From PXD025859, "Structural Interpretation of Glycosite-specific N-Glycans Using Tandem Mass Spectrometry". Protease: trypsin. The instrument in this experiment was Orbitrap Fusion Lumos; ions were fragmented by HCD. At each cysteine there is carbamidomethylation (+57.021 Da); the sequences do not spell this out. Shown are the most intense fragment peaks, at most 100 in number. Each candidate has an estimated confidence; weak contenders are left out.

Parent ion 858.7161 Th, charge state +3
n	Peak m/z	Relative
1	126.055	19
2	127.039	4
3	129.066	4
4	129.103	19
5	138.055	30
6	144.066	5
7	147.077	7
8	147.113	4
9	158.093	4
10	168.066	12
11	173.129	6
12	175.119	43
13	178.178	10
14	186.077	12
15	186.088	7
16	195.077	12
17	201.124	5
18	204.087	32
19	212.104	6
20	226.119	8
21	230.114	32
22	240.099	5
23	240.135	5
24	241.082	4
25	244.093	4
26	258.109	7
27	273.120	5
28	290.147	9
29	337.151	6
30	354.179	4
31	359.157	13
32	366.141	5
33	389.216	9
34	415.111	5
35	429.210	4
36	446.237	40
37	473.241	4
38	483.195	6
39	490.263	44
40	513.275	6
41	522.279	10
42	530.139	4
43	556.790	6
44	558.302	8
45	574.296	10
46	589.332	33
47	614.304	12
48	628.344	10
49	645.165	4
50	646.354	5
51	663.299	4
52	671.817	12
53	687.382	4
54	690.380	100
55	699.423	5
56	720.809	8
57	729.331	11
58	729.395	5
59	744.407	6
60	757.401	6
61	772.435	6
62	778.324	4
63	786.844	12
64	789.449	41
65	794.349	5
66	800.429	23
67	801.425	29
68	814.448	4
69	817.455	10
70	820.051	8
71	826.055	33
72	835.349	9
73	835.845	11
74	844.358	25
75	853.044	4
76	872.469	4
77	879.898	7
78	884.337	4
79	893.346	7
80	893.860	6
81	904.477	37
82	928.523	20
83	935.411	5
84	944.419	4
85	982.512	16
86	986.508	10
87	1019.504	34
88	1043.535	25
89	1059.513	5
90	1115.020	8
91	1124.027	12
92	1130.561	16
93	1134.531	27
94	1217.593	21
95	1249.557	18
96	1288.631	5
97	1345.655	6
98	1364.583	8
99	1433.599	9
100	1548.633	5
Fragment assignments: 690.38 = y6, 490.26 = y4, 175.12 = y1, 789.45 = y7, 904.48 = y8, 1019.50 = y9, 826.06 = precursor-H3PO4+++, 589.33 = y5, 230.11 = b2, 1134.53 = y10, 844.36 = b15-H3PO4++, 800.43 = b7, 928.52 = b8, 1249.56 = y11, 359.16 = b3, 614.30 = b11-H3PO4++, 786.84 = b14-H3PO4++, 1124.03 = y20-H3PO4++, 671.82 = b12-H3PO4++, 729.33 = b13-H3PO4++, 628.34 = b5, 522.28 = b9++, 389.22 = y3, 1433.60 = y13-H3PO4, 290.15 = y2, 1364.58 = y12, 720.81 = b12++, 893.35 = b15++, 258.11 = int(QE), 513.28 = b9-H2O++, 772.44 = a7, 556.79 = b10-H3PO4++, 173.13 = int(VT-CO), 212.10 = b2-H2O, 1548.63 = y14-H3PO4, 240.10 = int(QE-H2O), 1059.51 = y19-H3PO4++, 729.40 = b6, 273.12 = y2-NH3, 201.12 = int(VT), 663.30 = b11++, 158.09 = y1-NH3, 944.42 = b17-H3PO4++, 853.04 = precursor-NH3+++, 884.34 = b15-H2O++, 778.32 = b13++, 473.24 = y4-NH3
Putative IDs:
1. TQELRTAKDS(+79.97)DDDDDVTVTVDR, probability 99%
Mods: phosphorylation on S10
Elemental formula: C99H165N30O48P
Error: +5.2 ppm
Share of listed intensity explained: 59%
Cleavages seen: 19 of 21
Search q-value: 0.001
Precursor neutral mass: 2573.126 Da